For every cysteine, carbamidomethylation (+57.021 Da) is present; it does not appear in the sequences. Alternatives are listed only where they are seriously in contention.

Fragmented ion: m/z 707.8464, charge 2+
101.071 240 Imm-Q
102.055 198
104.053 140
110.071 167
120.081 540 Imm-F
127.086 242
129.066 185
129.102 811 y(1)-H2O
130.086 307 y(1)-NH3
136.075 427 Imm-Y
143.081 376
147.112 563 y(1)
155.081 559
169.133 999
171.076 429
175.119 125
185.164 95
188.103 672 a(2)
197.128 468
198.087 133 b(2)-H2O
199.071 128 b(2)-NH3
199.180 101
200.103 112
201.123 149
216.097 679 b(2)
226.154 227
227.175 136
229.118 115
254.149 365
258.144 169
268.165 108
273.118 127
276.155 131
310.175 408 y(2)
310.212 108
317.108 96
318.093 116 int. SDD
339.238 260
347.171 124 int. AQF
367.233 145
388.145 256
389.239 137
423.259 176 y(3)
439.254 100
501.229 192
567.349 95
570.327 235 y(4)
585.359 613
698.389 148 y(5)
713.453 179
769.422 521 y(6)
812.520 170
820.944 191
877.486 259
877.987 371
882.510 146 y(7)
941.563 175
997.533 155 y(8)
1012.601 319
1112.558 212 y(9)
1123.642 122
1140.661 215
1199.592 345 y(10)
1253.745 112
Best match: NTSDDIAQFLYK
Match confidence: 99%
Next best: nothing close
Modified residues: none | Chemical formula: C63H95N15O22 | Calculated monoisotopic mass: 1413.6776 Da | Error: +0.5 ppm | Intensity explained: 42% | Backbone bonds with an ion: 10 of 11 | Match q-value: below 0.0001 | Protein match: Cytohesin 1a (CYTH1, A0A671YRR8) | Residues: 94-105 | Organism: Sparus aurata | Precursor neutral mass: 1413.678 Da
Probable second peptide in the scan: IGPVLDSNALQAEVKPVLEK (3+), giving b(3) 268.165, y(2) 276.155, b(4) 367.233, y(3) 389.239, y(5) 585.359, y(6) 713.453, y(7) 812.520, y(8) 941.563, y(9) 1012.601, y(10) 1140.661, y(11) 1253.745

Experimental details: Origin (species): Sparus aurata. Recorded for this sample: material: skin mucus; treatment: hypoxia. Enzyme used for proteolysis: trypsin. Instrument used: Q Exactive.